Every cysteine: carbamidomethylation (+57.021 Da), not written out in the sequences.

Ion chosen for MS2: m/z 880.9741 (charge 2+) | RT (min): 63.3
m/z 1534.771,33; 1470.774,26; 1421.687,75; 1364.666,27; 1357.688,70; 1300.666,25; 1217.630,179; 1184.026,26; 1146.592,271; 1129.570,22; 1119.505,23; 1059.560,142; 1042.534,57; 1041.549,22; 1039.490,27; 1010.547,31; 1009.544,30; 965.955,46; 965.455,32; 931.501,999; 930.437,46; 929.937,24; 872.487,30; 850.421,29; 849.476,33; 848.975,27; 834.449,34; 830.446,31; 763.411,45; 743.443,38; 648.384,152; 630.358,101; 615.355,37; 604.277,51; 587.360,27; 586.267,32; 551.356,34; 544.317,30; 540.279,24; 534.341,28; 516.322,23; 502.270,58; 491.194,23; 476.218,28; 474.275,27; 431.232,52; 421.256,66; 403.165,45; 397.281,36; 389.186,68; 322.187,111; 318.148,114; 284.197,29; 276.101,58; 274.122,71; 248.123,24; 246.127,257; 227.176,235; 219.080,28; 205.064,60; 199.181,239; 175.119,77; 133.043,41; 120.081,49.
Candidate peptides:
  LILGM[Oxidation]ASQPADNLVFR | 99%
Molecular formula: C78H129N21O23S | Error: +2.6 ppm | Explained intensity: 76% | Bond coverage: 14 of 15 | Protein: DUF3373 domain-containing protein (SMUL_3260, A0AA86ARK4) | Position in protein: 98-113 | Species: Sulfurospirillum multivorans | Precursor neutral mass: 1759.934 Da
Peak identities:
* 120.081 = F immonium
* 175.119 = y1
* 199.181 = a2
* 205.064 = int GM[Oxidation]
* 219.080 = int M[Oxidation]A
* 227.176 = b2
* 276.101 = int GM[Oxidation]A
* 284.197 = int ILG
* 318.148 = int LGM[Oxidation]
* 322.187 = y2
* 389.186 = int LGM[Oxidation]A
* 397.281 = b4
* 421.256 = y3
* 431.232 = int ILGM[Oxidation]
* 474.275 = int NLVF
* 516.322 = a5
* 534.341 = y4
* 544.317 = b5
* 551.356 = b6-CH4SO
* 587.360 = a6
* 615.355 = b6
* 648.384 = y5
* 763.411 = y6
* 830.446 = b8
* 834.449 = y7
* 848.975 = parent-CH4SO 2+
* 849.476 = parent-CH4SO 2+ iso1
* 931.501 = y8
* 1041.549 = y9-H2O
* 1042.534 = y9-NH3
* 1059.560 = y9
* 1129.570 = y10-NH3
* 1146.592 = y10
* 1217.630 = y11
* 1300.666 = y12-CH4SO
* 1357.688 = y13-CH4SO
* 1364.666 = y12
* 1421.687 = y13
* 1470.774 = y14-CH4SO
* 1534.771 = y14

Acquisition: Organisms in this study: Sulfurospirillum multivorans and Sulfurospirillum cavolei NBRC 109482. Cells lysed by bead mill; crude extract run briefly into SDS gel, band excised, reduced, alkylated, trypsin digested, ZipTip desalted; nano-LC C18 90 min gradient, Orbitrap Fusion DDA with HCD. Recorded for this sample: material: cells; extract: crude extract, short SDS gel cleanup. Proteolytic enzyme: trypsin. MS2 spectra: HCD, acquired on Orbitrap Fusion.